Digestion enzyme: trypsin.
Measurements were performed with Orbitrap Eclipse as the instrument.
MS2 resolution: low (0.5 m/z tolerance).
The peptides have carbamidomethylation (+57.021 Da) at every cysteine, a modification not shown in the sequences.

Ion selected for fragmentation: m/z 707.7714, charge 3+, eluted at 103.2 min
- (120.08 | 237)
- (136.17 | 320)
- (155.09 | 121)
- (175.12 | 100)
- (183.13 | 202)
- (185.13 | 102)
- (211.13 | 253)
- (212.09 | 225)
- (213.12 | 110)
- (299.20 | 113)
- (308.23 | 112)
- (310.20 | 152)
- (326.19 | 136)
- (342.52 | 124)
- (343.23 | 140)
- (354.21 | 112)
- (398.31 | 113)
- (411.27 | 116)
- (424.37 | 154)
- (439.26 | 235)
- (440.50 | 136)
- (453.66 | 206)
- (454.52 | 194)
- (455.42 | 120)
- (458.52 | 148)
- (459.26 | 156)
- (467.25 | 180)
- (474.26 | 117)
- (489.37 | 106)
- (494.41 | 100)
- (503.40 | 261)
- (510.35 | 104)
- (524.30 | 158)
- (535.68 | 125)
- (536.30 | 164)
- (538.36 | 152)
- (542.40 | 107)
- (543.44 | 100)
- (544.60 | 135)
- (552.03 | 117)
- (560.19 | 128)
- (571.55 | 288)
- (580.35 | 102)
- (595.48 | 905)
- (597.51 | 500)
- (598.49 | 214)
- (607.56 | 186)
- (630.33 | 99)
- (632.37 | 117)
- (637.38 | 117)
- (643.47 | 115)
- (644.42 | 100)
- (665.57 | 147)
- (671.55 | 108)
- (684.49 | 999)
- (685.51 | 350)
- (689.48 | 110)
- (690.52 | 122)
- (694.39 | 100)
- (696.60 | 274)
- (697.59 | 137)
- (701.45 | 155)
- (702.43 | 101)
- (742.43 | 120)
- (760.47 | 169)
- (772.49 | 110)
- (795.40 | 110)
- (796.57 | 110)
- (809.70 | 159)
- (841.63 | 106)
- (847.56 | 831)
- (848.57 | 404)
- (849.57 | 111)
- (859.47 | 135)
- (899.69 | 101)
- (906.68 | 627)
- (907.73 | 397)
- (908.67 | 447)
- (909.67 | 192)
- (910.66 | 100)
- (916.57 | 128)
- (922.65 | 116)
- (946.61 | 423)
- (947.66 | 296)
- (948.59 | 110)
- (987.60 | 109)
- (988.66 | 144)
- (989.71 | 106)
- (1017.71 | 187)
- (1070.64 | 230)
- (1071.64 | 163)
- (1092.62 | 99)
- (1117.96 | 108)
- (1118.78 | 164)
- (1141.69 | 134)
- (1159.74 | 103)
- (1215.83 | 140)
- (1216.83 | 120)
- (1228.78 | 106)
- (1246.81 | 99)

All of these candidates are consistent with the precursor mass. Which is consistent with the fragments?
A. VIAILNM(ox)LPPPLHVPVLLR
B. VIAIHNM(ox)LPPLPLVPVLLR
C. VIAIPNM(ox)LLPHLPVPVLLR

B

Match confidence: confident
Annotated peaks: 175.12 (y1), 597.51 (y5), 696.60 (y6), 809.70 (y7), 906.68 (y8), 510.35 (y9²⁺), 607.56 (y11²⁺), 795.40 (b7), 398.31 (b7²⁺), 908.67 (b8), 503.40 (b9²⁺), 552.03 (b10²⁺), 1215.83 (b11), 598.49 (y5 M+1), 697.59 (y6 M+1), 907.73 (y8 M+1), 909.67 (b8 M+1), 1216.83 (b11 M+1)